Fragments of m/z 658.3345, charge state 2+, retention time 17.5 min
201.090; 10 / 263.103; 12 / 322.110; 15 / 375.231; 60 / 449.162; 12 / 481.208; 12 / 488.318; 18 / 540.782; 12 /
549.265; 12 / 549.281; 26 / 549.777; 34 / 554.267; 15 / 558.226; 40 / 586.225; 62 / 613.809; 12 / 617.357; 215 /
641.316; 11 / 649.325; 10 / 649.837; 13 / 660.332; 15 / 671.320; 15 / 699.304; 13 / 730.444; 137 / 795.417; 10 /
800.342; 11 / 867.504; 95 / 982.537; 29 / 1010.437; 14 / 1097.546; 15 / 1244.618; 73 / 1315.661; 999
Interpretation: AFDDHIELSLR
Conf.: very strong, 99%
Calculated mass: 1314.6568 Da; Intensity explained: 90%; Backbone bonds with an ion: 8 of 10; Protein match: Ribosomal RNA small subunit methyltransferase H (rsmH, B2UPL0); Residues: 96-106; Species: Akkermansia muciniphila; Neutral mass: 1314.654 Da
Identified fragments:
375.23 y3
449.16 b4
488.32 y4
549.28 y9++
558.23 a5
586.23 b5
613.81 y10-H2O++
617.36 y5
649.33 parent-H2O++
699.30 b6
730.44 y6
867.50 y7
982.54 y8
1010.44 b9-H2O
1097.55 y9
1244.62 y10
1315.66 parent

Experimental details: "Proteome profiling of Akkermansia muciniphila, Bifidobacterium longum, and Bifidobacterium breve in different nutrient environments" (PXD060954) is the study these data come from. Taxonomy: Akkermansia muciniphila ATCC BAA-835. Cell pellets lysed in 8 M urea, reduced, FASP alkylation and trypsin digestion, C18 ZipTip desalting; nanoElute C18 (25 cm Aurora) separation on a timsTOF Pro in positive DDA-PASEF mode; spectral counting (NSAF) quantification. The sample: strain: ATCC BAA-835; treatment: monoculture; medium: BHI base medium; material: cell pellet; time: 24 h. Proteins were digested with trypsin. Mass spectrometer: timsTOF Pro.